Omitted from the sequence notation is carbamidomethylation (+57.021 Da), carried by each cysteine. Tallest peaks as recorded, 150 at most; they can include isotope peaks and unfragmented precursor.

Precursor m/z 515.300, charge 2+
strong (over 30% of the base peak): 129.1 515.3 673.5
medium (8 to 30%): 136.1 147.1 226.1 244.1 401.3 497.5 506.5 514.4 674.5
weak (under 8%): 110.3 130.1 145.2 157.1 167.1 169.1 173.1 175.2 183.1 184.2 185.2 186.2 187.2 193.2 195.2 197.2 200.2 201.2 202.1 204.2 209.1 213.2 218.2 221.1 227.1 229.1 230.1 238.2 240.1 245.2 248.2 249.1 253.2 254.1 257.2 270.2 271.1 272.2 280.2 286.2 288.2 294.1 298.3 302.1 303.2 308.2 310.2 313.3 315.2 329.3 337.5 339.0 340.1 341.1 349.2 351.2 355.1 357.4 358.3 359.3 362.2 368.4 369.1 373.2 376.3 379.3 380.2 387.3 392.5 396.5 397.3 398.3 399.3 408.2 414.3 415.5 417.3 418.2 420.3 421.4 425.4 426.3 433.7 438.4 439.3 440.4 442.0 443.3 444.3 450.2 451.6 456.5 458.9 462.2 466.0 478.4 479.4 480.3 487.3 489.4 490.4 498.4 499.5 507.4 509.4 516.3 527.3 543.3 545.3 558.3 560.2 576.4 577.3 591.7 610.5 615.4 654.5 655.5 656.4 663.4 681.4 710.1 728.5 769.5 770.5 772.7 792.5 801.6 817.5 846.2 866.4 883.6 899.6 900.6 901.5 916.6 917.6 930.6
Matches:
#1 AGDIIVSLNK	confident, 99%
Mods: none; Formula: C45H80N12O15; Calculated monoisotopic mass: 1028.5866 Da; Intensity explained: 24%; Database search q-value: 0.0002; Neutral mass: 1028.585 Da; Order not shown by the fragments: A1-G2, I5-N9
Marked peaks:
mz,ion
147.1,y1
673.5,y6
129.1,b2
244.1,b3
655.5,y6-18
226.1,b3-18
866.4,b9-17
506.5,parent-18^2
674.5,y6 M+1

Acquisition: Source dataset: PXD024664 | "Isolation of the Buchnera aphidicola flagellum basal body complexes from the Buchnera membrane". Derived from Buchnera aphidicola str. APS (Acyrthosiphon pisum). Sample details: strain: APS (symbiont of Acyrthosiphon pisum); material: Buchnera cells isolated from pea aphids; host: Acyrthosiphon pisum line LSR1, 4th instar. Enzyme used for proteolysis: trypsin. MS/MS acquired on Orbitrap Fusion. The fragment scans are low resolution (about ±0.5 m/z).